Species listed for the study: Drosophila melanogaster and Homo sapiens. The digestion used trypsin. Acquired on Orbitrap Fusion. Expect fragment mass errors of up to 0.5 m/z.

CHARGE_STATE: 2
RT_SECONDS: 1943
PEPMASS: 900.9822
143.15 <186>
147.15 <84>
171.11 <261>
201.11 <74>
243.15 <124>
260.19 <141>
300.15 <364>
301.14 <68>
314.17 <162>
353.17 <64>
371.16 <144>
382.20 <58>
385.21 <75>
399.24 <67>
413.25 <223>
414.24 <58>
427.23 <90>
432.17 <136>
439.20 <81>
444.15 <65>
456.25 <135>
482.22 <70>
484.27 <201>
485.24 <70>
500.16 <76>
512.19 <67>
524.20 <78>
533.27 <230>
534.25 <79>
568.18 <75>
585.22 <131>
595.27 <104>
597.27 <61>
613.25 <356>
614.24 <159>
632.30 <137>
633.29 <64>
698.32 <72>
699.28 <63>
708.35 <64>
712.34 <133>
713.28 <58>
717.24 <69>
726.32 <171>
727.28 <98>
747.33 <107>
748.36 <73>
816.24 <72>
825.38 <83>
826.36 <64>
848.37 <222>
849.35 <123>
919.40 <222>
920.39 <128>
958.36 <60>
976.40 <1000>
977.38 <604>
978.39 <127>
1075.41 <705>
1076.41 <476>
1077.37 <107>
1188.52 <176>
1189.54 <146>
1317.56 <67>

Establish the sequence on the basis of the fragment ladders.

Neutral precursor mass: 1799.950 Da, from m/z 900.9822 at charge 2+.

From a start of water plus a proton (19.018), the y ions read from the C-terminal end:
y1 147.15: +128.13 = K/Q
y2 260.19: +113.04 = L/I
y4 432.17: +171.98 = a gap consistent with A + T, or D + G
y5 533.27: +101.10 = T
y6 632.30: +99.03 = V
y7 747.33: +115.03 = D
y8 848.37: +101.04 = T
y9 919.40: +71.03 = A
y10 976.40: +57.00 = G
y11 1075.41: +99.01 = V
y12 1188.52: +113.11 = L/I
y13 1317.56: +129.04 = E
Difference between MH+ and the last y ion: 483.40 = unidentified residues

b ladder from the N-terminus, baseline proton = 1.007:
b2 171.11: +170.10 = a gap consistent with A + V, or G + L/I
b3 300.15: +129.04 = E
b4 413.25: +113.10 = L/I
b5 484.27: +71.02 = A
b6 613.25: +128.98 = E
b7 726.32: +113.07 = L/I
b8 825.38: +99.06 = V

Reading, N- to C-terminus: (170.10 Da)ELAELVGATDVT(171.98 Da)L(K/Q) (unresolved stretches are given as masses). L stands for leucine or isoleucine, which have the same mass.

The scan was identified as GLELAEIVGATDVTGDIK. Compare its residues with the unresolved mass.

GL weighs 170.106, for the gap of 170.10.
GD weighs 172.048, for the gap of 171.98.
The whole peptide comes to 1799.952 Da, against 1799.950 measured.

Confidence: very high, 99%
Peak annotations:
mz,ion
143.15,a2
147.15,y1
171.11,b2
243.15,y2-NH3
260.19,y2
300.15,b3
385.21,a4
413.25,b4
432.17,y4
456.25,a5
484.27,b5
485.24,b5 13C
533.27,y5
534.25,y5 13C
585.22,a6
595.27,b6-H2O
613.25,b6
614.24,b6 13C
632.30,y6
633.29,y6 13C
698.32,a7
708.35,b7-H2O
726.32,b7
727.28,b7 13C
747.33,y7
825.38,b8
848.37,y8
849.35,y8 13C
919.40,y9
920.39,y9 13C
958.36,y10-H2O
976.40,y10
977.38,y10 13C
1075.41,y11
1076.41,y11 13C
1188.52,y12
1189.54,y12 13C
1317.56,y13